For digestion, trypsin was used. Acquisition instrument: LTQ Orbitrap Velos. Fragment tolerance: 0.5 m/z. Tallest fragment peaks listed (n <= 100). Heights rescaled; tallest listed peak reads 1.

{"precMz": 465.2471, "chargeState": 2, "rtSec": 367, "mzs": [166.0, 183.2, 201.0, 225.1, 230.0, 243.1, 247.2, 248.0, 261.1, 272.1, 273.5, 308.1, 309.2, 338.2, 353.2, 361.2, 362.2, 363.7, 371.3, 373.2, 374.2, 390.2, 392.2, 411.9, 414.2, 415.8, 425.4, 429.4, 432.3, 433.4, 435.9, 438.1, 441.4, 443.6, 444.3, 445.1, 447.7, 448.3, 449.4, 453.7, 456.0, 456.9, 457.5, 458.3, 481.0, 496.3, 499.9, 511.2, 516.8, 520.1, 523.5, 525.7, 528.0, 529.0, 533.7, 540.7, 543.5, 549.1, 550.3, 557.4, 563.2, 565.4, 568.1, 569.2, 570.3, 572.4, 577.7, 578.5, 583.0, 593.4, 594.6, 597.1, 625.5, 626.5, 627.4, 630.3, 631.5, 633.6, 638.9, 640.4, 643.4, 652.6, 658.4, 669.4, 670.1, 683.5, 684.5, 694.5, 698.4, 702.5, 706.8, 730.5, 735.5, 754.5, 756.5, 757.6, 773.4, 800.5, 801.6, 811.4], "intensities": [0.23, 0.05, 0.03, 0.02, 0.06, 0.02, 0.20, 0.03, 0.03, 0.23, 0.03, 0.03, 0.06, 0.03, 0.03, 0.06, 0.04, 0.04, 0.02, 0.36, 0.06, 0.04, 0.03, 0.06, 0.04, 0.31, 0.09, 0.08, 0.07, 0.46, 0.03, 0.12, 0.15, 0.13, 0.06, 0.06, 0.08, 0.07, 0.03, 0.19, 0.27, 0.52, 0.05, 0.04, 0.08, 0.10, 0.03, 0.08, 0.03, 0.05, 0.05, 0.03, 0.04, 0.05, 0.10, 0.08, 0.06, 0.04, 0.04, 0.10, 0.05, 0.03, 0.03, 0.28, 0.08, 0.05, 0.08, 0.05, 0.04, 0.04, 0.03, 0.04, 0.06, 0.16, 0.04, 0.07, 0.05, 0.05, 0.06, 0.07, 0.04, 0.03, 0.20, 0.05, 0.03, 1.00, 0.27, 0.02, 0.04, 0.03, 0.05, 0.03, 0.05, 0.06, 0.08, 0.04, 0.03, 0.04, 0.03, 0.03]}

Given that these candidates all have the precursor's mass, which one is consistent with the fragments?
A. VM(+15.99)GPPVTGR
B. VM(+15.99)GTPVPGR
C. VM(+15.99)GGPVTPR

The answer is C, VM(+15.99)GGPVTPR. Matched b and y ions by option: 8 for A, 6 for B and 11 for C.

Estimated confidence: 99%
Fragment ions:
- y_2, 272.1
- y_3, 373.2
- y_5, 569.2
- y_6, 626.5
- y_7, 683.5
- y_8^2+, 415.8
- b_2, 247.2
- b_4, 361.2
- b_6, 557.4
- b_7, 658.4
- b_7-H2O, 640.4
- y_3 isotope, 374.2
- y_5 isotope, 570.3
- y_6 isotope, 627.4
- y_7 isotope, 684.5